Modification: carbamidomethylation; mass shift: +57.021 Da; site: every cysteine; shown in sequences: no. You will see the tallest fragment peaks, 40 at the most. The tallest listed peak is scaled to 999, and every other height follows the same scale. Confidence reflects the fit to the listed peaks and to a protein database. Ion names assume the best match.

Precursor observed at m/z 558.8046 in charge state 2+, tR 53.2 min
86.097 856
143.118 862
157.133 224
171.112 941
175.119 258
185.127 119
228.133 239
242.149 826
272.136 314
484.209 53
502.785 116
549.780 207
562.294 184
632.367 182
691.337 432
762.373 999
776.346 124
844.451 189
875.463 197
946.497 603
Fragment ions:
mz,ion
175.119,y1
562.294,y5
691.337,y6
762.373,y7
875.463,y8
946.497,y9
171.112,b2
242.149,b3
143.118,a2
157.133,internal-AL-CO
185.127,internal-AL
86.097,immonium L/I
Ranking:
1. AVALAEQTSAR (secure)
PTMs: none
Chemical formula: C46H81N15O17
Monoisotopic mass: 1115.5935 Da
Organism: Pseudomonas putida
Precursor neutral mass: 1115.595 Da
Residues whose order the peaks leave open: A1-V2, Q7-A10

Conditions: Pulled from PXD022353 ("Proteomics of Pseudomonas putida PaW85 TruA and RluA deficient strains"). Derived from Pseudomonas putida KT2440. Experimental condition: strain: PaW85 (KT2440 isogenic); material: whole cells; genotype: truA deletion; medium: M9 glucose + casamino acids; time: mid-log phase. Proteins were proteolysed with trypsin. The data come from LTQ Orbitrap XL.